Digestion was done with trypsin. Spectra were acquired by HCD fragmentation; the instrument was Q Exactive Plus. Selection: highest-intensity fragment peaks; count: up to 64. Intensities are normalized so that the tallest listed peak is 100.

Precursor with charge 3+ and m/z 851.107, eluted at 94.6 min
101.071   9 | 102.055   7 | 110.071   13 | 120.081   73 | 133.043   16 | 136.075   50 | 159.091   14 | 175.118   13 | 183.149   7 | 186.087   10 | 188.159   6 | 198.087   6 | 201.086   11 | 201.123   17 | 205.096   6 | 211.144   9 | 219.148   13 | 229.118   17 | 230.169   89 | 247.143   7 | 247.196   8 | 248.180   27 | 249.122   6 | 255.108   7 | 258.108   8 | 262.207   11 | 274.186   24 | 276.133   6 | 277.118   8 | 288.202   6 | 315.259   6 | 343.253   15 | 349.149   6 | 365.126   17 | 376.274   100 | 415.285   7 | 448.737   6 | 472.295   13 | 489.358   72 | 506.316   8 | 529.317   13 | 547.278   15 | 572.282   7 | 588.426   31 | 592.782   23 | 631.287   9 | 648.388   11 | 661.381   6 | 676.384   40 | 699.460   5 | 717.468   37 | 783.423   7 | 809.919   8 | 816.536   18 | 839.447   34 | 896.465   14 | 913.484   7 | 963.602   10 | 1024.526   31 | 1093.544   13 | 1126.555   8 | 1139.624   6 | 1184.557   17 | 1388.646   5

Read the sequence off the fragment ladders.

Converting the precursor at m/z 851.107 (3+) to neutral mass gives 2550.299 Da.

Reading the y ions from the C-terminus, with water plus a proton (19.018) as the start:
y1 376.274: +357.256 = K(+229.16)
y2 489.358: +113.084 = L/I
y3 588.426: +99.068 = V
y4 717.468: +129.042 = E
y5 816.536: +99.068 = V
y6 963.602: +147.066 = F
Delta (MH+ - last y): 1587.70 = a stretch that the mass alone does not identify

Starting from a proton (1.007), the b series reads from the N-terminus:
b1 343.253: +342.246 = L/I with the terminal +229.16
b2 472.295: +129.042 = E
b3 529.317: +57.022 = G
b4 676.384: +147.067 = F
b5 839.447: +163.063 = Y
b6 896.465: +57.018 = G
b7 1024.526: +128.061 = Q
b8 1184.557: +160.031 = C(+57.02)
b10 1388.646: +204.089 = a gap (could be F + G, in either order)

Between the cleavages of b 1388.646 and y 963.602, by the precursor mass: 200.07 = a gap (could be A + E, in either order)

These steps get as far as [+229.1629]-LEGFYGQC[+57.0215][204.089 Da][200.07 Da]FVEVLK[+229.1629], leaving the gaps open. L stands for leucine or isoleucine, which have the same mass.

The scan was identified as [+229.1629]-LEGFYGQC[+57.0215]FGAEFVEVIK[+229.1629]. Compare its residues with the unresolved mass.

204.089 Da is FG, whose residues add up to 204.090.
200.07 Da is AE, whose residues add up to 200.080.
The peptide's calculated mass is 2550.323 Da.

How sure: 90%
Marked peaks: 376.274 y1, 489.358 y2, 588.426 y3, 717.468 y4, 816.536 y5, 963.602 y6, 343.253 b1, 472.295 b2, 529.317 b3, 676.384 b4, 839.447 b5, 896.465 b6, 1024.526 b7, 1184.557 b8, 1388.646 b10, 699.460 y4-H2O, 315.259 a1, 648.388 a4, 186.087 GQ internal, 201.086 AE internal, 201.123 VE-CO internal, 205.096 GF internal, 219.148 FV-CO internal, 229.118 VE internal, 247.143 FV internal, 249.122 EF-CO internal, 258.108 GAE internal, 276.133 FGA internal, 277.118 EF internal, 349.149 YGQ internal, 365.126 C[+57.0215]FG internal, 101.071 imm(Q), 102.055 imm(E), 120.081 imm(F), 133.043 imm(C(cam)), 136.075 imm(Y), 230.169 cleaved tag